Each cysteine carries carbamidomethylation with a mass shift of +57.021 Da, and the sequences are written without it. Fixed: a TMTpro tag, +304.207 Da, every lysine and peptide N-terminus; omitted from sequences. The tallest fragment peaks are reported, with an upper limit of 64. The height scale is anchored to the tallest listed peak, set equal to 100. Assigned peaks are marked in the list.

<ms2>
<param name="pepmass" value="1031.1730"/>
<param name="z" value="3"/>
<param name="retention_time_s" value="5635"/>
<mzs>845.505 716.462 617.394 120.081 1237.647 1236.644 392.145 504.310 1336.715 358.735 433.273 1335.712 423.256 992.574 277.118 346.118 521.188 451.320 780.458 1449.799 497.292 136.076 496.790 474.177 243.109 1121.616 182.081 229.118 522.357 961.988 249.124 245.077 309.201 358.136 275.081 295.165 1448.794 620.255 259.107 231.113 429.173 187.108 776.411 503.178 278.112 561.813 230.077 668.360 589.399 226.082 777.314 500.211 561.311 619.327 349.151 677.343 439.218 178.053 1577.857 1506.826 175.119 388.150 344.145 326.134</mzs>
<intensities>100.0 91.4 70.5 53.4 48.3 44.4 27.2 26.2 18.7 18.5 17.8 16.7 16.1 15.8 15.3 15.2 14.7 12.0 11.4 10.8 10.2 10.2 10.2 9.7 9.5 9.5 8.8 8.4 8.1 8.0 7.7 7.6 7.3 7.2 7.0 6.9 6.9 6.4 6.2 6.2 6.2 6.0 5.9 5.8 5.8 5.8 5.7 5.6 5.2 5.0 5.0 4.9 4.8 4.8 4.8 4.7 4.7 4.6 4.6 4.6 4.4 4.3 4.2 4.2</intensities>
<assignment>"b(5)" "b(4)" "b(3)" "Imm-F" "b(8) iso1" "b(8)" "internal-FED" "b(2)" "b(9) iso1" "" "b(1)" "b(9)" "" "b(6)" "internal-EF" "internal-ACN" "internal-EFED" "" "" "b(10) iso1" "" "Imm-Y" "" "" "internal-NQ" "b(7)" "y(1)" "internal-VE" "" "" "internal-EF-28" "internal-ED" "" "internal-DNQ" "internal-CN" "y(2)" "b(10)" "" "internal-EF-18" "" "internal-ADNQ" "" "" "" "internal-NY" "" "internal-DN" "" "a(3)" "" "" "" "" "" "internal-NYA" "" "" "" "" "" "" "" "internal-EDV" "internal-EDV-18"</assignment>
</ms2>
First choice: QALVEFEDVLGACNAVNYAADNQIY (firm)
Modifications: only the fixed ones
Formula: C130[13C]7H208N32[15N]2O45S
Bond coverage: 12 of 24
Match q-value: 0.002
Source protein: Heterogeneous nuclear ribonucleoprotein L (Hnrnpl, Q8R081)
Position in protein: 136-160
Taxon: Mus musculus
Precursor neutral mass: 3090.497 Da
Termini: one end was not made by the enzyme

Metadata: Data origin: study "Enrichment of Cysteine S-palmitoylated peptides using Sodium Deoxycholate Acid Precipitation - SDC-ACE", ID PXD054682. Species in the dataset: Acyrthosiphon pisum and Mus musculus. Conditions of this sample: material: tissue membrane protein fraction (pooled TMT mix of six tissues); tmt channels: kidney, heart, brain, liver, brown adipose tissue, white adipose tissue (2 replicates each), tissue mixture; extract: SDC-ACE enriched de-palmitoylated peptides; method: TMTpro labelling, high pH RP fractionation, Orbitrap Exploris 480, HCD; fraction: high pH fraction 04. Proteolysis was carried out with trypsin. Ion dissociation was performed by HCD.